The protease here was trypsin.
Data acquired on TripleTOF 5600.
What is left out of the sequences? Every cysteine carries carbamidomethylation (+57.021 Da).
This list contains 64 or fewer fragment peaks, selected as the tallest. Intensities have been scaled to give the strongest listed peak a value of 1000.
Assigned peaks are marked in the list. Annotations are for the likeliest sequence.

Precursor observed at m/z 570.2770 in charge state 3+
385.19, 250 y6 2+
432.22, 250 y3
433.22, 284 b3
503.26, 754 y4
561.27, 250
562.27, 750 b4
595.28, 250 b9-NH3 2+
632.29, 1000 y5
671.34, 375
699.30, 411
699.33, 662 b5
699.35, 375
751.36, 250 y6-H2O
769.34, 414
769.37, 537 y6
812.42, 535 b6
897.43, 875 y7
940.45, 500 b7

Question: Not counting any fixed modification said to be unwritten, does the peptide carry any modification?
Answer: No, none to report.

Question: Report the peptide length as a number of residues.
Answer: 13 residues long.

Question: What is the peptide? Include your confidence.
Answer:
  RFEEHLQHEAQER - confident

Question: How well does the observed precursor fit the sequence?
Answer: The calculated m/z is 570.2765, so the error is +0.8 ppm.

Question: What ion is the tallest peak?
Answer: Ion: y5. m/z: 632.29. Corresponds to the last 5 residues (EAQER), charge 1+.